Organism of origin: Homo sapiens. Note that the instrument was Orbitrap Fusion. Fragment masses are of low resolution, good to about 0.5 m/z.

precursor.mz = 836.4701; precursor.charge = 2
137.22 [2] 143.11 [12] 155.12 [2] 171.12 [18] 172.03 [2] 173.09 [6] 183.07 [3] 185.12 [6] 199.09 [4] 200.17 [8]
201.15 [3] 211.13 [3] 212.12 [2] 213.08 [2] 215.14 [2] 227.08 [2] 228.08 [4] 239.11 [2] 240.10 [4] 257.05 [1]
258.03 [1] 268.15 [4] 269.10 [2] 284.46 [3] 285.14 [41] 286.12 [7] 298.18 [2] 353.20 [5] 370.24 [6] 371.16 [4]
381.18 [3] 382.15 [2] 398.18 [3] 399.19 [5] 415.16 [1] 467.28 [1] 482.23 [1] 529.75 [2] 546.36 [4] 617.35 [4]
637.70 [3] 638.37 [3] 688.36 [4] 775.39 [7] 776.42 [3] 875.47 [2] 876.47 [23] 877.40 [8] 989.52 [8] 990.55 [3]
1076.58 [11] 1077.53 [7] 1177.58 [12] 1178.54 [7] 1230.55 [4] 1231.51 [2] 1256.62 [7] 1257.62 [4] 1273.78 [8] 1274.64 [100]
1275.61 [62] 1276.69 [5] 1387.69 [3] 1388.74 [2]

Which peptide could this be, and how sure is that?
GLNLPTSITSAAFTLR[Label:13C(6)15N(4)], 99%

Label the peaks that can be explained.
143.11 a2, 171.12 b2, 185.12 y1, 268.15 b3-NH3, 285.14 b3, 298.18 y2, 370.24 a4, 398.18 b4, 399.19 y3, 546.36 y4, 617.35 y5, 688.36 y6, 775.39 y7, 776.42 y7 13C, 876.47 y8, 877.40 y8 13C, 989.52 y9, 990.55 y9 13C, 1076.58 y10, 1077.53 y10 13C, 1177.58 y11, 1178.54 y11 13C, 1273.78 b13, 1274.64 y12, 1275.61 y12 13C, 1387.69 y13, 1388.74 y13 13C

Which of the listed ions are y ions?
y1, y2, y3, y4, y5, y6, y7, y8, y9, y10, y11, y12 and y13.

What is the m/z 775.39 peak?
The ion observed at m/z 775.39 is y7. It represents the last 7 residues (SAAFTLR), charge 1+.

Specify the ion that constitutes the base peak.
For m/z 1274.64, the assignment is y12: the last 12 residues (PTSITSAAFTLR), charge 1+.

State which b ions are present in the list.
b2, b3, b4 and b13.